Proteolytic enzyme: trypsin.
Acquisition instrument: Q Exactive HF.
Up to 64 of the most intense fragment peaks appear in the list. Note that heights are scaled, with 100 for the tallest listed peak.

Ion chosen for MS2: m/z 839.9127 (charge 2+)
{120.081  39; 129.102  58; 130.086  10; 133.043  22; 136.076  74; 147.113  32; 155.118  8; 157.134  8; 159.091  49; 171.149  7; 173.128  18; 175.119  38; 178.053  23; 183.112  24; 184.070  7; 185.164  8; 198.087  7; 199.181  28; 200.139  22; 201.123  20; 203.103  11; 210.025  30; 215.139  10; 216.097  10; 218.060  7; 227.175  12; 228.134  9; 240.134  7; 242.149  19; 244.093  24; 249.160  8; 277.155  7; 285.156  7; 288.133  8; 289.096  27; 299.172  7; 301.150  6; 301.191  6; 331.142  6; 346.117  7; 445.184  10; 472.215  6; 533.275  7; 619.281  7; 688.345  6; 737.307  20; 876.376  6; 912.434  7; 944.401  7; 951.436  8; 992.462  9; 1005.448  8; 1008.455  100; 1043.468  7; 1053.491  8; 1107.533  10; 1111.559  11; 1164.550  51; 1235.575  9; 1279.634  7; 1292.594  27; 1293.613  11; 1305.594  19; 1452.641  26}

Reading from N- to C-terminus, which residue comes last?
Arginine, R.

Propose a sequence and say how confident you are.
LLC(cam)GAGVGITGNMMER
Confidence: 90%

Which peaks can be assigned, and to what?
1008.46 is y9; 1164.55 is y11; 175.12 is y1; 199.18 is a2; 289.10 is internal C(cam)GA; 1292.59 is y13; 1452.64 is y14; 133.04 is immonium C(cam); 737.31 is y6; 227.18 is b2; 1107.53 is y10; 1235.58 is y12; 228.13 is internal AGV; 951.44 is y8; 346.12 is internal C(cam)GAG; 285.16 is internal GAGV; 331.14 is internal LC(cam)G